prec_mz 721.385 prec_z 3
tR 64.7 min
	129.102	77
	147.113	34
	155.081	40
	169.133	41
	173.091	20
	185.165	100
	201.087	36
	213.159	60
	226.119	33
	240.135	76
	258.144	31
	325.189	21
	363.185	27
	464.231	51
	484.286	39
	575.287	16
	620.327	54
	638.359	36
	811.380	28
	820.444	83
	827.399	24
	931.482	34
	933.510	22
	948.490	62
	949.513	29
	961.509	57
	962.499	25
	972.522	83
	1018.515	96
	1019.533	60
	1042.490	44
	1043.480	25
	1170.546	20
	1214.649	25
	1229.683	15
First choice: VLDRPGPPEGPVQVTGVTSEK
Confidence in the match: confident
Also possible: none
PTMs: none | Source protein: Titin (Ttn, A0A8I5ZUN3) | Protein's organism: Rattus norvegicus | Order taken from the database: V1-L2, D3-R4, P5-G6, P7-E9, P11-V12, V14-T15, G16-V17, S19-E20
Interpreted peaks: 129.102 -> y1-H2O, 147.113 -> y1, 155.081 -> int(PG), 173.091 -> y3-H2O++, 185.165 -> a2, 213.159 -> b2, 258.144 -> y2-H2O, 363.185 -> y3, 464.231 -> y4, 484.286 -> b4, 620.327 -> y6, 638.359 -> b6, 820.444 -> y8, 931.482 -> y9-NH3, 933.510 -> a9, 948.490 -> y9, 961.509 -> b9, 1018.515 -> b10, 1214.649 -> b12

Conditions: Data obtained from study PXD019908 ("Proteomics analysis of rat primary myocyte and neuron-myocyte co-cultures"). This one is from Rattus norvegicus. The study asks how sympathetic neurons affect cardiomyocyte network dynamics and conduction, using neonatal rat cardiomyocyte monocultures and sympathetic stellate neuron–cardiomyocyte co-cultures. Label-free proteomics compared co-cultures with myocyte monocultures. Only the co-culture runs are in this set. Proteins were subjected to digestion with trypsin. The data come from Q Exactive.